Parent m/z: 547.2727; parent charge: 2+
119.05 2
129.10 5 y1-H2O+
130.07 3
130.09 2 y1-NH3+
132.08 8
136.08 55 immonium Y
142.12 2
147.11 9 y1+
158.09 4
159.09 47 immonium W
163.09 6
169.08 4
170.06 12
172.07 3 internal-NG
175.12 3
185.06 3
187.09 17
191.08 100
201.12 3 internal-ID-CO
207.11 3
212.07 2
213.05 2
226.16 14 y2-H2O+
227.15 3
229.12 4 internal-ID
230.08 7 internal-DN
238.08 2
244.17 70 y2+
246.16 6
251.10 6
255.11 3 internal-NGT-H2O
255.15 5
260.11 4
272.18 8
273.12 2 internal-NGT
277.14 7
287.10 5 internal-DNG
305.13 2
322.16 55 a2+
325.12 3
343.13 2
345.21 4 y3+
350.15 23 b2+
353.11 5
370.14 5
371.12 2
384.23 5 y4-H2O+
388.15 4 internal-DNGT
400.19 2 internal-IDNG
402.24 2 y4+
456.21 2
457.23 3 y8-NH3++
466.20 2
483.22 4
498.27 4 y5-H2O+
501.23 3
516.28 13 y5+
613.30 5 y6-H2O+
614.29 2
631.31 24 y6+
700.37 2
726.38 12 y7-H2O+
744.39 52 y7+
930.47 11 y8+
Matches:
* YWIDNGTPK [0.99]
Calculated mass: 1092.5240 Da
Precursor error: +6.2 ppm
Share of listed intensity explained: 64%
Bonds covered: 8 of 8
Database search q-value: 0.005
Peptide ends: one end was not made by the enzyme
Residues whose order the peaks leave open: none

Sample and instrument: The sample material stems from Mytilus galloprovincialis. Marine mussels were exposed for 3 days to benzo[a]pyrene, fullerene (nC60) or mixtures of benzo[a]pyrene with 1 mg/L nC60, against a DMSO vehicle control, to study the interaction of the two contaminants. Label-free shotgun proteomics of digestive gland tissue (3 pooled mussels per replicate) was used alongside DNA damage biomarkers and chemical uptake measurements. Sample details: material: digestive gland. Protease for the digest: trypsin. Spectra were acquired on LTQ Orbitrap Velos.